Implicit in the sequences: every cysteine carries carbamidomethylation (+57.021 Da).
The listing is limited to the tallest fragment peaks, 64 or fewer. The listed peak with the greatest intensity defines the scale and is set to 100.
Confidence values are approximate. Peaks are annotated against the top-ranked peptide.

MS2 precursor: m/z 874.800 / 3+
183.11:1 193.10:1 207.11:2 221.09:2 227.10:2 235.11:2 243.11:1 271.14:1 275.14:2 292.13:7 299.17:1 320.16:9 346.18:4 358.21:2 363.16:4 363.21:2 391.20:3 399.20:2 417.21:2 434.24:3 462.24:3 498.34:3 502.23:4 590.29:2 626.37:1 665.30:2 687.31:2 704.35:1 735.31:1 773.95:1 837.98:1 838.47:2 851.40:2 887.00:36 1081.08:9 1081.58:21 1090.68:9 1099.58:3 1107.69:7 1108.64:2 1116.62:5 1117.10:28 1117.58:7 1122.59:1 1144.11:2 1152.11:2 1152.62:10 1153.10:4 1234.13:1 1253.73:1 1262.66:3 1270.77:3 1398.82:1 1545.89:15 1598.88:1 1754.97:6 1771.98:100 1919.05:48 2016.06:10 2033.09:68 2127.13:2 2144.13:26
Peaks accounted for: 1771.98 (y15); 2033.09 (y17); 1919.05 (y16); 2144.13 (y18-NH3); 1081.58 (y18++ M+1); 1545.89 (y13); 2016.06 (y17-NH3); 320.16 (b3); 1090.68 (y10-NH3); 1081.08 (y18++); 292.13 (internal-QY); 1107.69 (y10); 1754.97 (y15-NH3); 502.23 (internal-PEFQ); 391.20 (b4); 498.34 (y4); 1270.77 (y11); 462.24 (b5); 227.10 (internal-PE); 1152.11 (y20++); 687.31 (b7-NH3); 221.09 (internal-GY); 851.40 (b8); 235.11 (internal-YA); 590.29 (b6); 665.30 (internal-PEFQY); 207.11 (internal-YA-CO); 193.10 (internal-GY-CO); 837.98 (y14++); 1398.82 (y12); 271.14 (internal-AAQ); 243.11 (internal-QN); 1253.73 (y11-NH3)
Hits: {"VGYAAQNFPEFQYPSIVGRPILR": "99%"}
Calculated mass: 2621.3754 Da
Matched intensity: 73%
Cleavages seen: 12 of 22
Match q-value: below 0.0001
Species: Sordaria macrospora
Observed mass: 2621.378 Da

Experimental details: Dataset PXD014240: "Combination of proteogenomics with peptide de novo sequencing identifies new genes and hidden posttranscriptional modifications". Sample origin: Sordaria macrospora. Conditions of this sample: strain: R19027 (wild type); genotype: wild type; genome: PRJNA391581; material: mycelium; time: 7 days; medium: BMM liquid medium; method: trypsin digestion, pH 8. Enzyme: trypsin.